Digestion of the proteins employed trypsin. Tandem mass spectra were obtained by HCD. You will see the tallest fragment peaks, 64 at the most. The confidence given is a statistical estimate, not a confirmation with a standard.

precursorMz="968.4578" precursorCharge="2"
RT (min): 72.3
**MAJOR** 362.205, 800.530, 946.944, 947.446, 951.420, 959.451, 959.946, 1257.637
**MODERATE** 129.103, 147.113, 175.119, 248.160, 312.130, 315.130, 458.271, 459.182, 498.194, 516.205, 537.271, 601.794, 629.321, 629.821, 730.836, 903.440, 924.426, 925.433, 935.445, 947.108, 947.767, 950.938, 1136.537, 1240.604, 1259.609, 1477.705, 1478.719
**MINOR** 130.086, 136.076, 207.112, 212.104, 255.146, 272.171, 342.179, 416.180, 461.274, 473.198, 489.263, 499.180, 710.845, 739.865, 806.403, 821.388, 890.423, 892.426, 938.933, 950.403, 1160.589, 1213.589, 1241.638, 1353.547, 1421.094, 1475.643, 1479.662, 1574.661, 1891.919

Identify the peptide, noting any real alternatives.
(+43.01)-GTQEGYPGGRPTC(+57.02)AVNTK, almost certain, 99%

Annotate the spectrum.
p-NH3²⁺ = 959.946, y12 = 1257.637, y3 = 362.205, p-H2O²⁺ = 959.451, y12²⁺ 13C = 629.821, b5 = 516.205, y12²⁺ = 629.321, b3-H2O = 312.130, y1-H2O = 129.103, b5-H2O = 498.194, y1 = 147.113, y2 = 248.160, b4 = 459.182, int QEG = 315.130, y12-NH3 = 1240.604, y14 = 1477.705, y8 = 890.423, int PGG = 212.104, y1-NH3 = 130.086, y13²⁺ = 710.845, y11 = 1160.589, int TQEG = 416.180, y4 = 461.274, b14 = 1475.643, b5-NH3 = 499.180, imm(Y) = 136.076

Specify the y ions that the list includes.
y1, y2, y3, y4, y8, y11, y12, y13 and y14.

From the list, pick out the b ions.
b4, b5 and b14.